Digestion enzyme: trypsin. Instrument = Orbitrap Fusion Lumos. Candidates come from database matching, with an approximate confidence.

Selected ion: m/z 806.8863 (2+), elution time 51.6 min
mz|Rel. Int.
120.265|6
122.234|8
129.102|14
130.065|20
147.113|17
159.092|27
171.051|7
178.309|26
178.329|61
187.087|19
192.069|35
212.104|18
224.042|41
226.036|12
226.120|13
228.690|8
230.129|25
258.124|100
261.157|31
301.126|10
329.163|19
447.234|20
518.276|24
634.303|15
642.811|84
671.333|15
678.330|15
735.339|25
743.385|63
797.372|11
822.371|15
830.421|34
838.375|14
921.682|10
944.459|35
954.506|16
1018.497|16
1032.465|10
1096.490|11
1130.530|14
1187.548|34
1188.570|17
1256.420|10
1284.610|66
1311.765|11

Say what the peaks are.
147.113: y1
261.157: y2
447.234: y3
518.276: y4
743.385: y6
830.421: y7
944.459: y8
1130.530: y9
1187.548: y10
1284.610: y11
642.811: y11^2
678.330: y12^2
258.124: b2
329.163: b3
129.102: y1-H2O
634.303: y11-NH3^2
230.129: a2
226.120: internal-PQ
159.092: immonium W

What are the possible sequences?
AWAPGWNSPQAWNK, probability 99%

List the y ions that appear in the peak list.
y1, y2, y3, y4, y6, y7, y8, y9, y10, y11 and y12.